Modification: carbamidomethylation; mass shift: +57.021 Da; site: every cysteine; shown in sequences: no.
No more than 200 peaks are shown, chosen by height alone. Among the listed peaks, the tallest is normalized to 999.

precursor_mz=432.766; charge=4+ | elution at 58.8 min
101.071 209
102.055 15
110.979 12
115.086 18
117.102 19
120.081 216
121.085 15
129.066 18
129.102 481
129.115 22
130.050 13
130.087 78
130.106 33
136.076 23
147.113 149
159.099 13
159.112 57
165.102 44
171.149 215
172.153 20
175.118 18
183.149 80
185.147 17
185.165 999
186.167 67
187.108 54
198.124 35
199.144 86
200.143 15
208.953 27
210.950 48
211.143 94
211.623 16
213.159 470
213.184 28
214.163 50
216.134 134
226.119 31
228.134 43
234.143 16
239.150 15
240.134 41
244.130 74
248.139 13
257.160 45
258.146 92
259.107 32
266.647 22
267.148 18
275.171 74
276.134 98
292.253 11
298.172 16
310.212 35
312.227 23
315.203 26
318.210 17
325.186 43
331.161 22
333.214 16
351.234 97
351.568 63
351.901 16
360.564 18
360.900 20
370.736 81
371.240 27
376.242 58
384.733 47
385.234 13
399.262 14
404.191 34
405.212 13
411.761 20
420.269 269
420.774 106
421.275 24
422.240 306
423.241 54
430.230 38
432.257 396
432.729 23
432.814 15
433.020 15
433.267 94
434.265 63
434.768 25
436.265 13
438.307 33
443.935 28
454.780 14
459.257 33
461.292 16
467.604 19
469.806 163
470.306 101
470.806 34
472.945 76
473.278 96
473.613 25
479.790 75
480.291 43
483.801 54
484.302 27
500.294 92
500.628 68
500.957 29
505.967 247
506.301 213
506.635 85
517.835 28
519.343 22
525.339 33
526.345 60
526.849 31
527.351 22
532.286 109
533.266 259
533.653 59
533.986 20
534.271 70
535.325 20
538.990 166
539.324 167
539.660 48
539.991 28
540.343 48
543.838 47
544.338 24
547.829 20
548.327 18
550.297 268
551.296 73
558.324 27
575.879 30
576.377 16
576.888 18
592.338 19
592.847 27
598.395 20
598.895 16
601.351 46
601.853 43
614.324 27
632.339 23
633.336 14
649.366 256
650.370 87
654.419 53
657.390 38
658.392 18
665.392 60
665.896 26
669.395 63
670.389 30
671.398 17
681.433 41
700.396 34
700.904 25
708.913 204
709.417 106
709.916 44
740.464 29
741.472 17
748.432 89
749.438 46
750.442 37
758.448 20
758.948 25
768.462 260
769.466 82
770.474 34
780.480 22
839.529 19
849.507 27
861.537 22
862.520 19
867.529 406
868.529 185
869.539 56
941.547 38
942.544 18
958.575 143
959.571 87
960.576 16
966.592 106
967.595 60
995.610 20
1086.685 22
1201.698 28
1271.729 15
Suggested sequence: LVVSKN(deam)KPLVVQFQK
Posterior probability: 99%
PTMs: deamidation on N6; Molecular formula: C81H138N20O21; Monoisotopic mass: 1727.0345 Da; Matched intensity: 68%; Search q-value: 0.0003; Measured neutral mass: 1727.035 Da; Stretches of unproven order: none
Labelled peaks: imm. Q 101.071; imm. F 120.081; imm. F M+1 121.085; y1-H2O 129.102; y1-NH3 130.087; y1 147.113; internal VS-CO 159.112; internal VV-CO 171.149; internal VV-CO M+1 172.153; internal PL-CO 183.149; a2 185.165; a2 M+1 186.167; internal VS 187.108; internal SK-H2O 198.124; internal VV 199.144; internal PL 211.143; y3^2+ 211.623; b2 213.159; b2 M+1 214.163; internal SK 216.134; internal VQ 228.134; internal KN(deam) 244.130; internal QF-CO 248.139; y2-H2O 257.160; y2-NH3 258.146; y2 275.171; internal QF 276.134; internal PLV 310.212; b3 312.227; internal VSK 315.203; y5^2+ 325.186; internal SKN(deam) 331.161; b10^3+ 360.564; b10^3+ M+1 360.900; b4 399.262; internal QFQ 404.191; y3-NH3 405.212; y3 422.240; y3 M+1 423.241; internal VSKN(deam) 430.230; internal KPLV 438.307; y11^3+ 443.935; internal SKN(deam)K 459.257; y12^3+ 472.945; y12^3+ M+1 473.278; y12^3+ M+2 473.613; y8^2+ 479.790; y8^2+ M+1 480.291; y13^3+ 505.967; y13^3+ M+1 506.301; y13^3+ M+2 506.635; y4-H2O 532.286; y4-NH3 533.266; y4-NH3 M+1 534.271; y9-NH3^2+ 535.325; y14^3+ 538.990; y14^3+ M+1 539.324; y14^3+ M+2 539.660; y14^3+ M+3 539.991; b10^2+ 540.343; y9^2+ 543.838; y9^2+ M+1 544.338; y4 550.297; y4 M+1 551.296; y10^2+ 601.351; y10^2+ M+1 601.853; y5-NH3 632.339; y5 649.366; y5 M+1 650.370; y11^2+ 665.392; y11^2+ M+1 665.896; y12-NH3^2+ 700.396; y12-NH3^2+ M+1 700.904; y12^2+ 708.913; y12^2+ M+1 709.417; y12^2+ M+2 709.916; y6 748.432; y6 M+1 749.438; y6 M+2 750.442; y13^2+ 758.448; y13^2+ M+1 758.948; a8 839.529; b8 867.529; b8 M+1 868.529; b8 M+2 869.539; y8-NH3 941.547; y8-NH3 M+1 942.544; y8 958.575; y8 M+1 959.571; y8 M+2 960.576; y10 1201.698

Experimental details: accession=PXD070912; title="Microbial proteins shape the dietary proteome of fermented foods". Experimental condition: material: tempeh; extract: SDS lysate, S-Trap tryptic peptides. The protease used was trypsin. MS/MS on Orbitrap Exploris 480, fragmentation by HCD.